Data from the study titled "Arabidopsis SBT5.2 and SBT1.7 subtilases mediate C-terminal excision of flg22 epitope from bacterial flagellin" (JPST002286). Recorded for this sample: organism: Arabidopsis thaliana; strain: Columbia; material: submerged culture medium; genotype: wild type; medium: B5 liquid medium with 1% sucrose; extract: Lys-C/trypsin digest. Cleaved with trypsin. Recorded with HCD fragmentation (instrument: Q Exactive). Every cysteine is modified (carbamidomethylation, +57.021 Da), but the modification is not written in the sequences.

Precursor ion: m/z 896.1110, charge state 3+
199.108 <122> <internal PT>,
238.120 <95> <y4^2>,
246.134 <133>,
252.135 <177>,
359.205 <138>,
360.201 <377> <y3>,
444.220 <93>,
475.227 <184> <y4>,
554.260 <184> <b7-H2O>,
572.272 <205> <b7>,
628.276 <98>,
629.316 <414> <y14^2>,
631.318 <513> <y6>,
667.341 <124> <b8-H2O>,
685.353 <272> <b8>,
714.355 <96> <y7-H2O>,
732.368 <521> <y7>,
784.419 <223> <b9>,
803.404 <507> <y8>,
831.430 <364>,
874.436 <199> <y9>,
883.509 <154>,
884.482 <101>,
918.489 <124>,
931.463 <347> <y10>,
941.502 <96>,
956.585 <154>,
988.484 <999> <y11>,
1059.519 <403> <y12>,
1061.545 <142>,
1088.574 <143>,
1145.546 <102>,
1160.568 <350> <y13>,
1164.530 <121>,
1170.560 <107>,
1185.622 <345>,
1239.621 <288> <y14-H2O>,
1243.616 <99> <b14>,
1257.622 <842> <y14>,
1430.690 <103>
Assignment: AGGGSLEIVVSESGWPTAGGAATGVDNAR
Confidence: 99%
Modifications: none
Precursor error: +4.4 ppm
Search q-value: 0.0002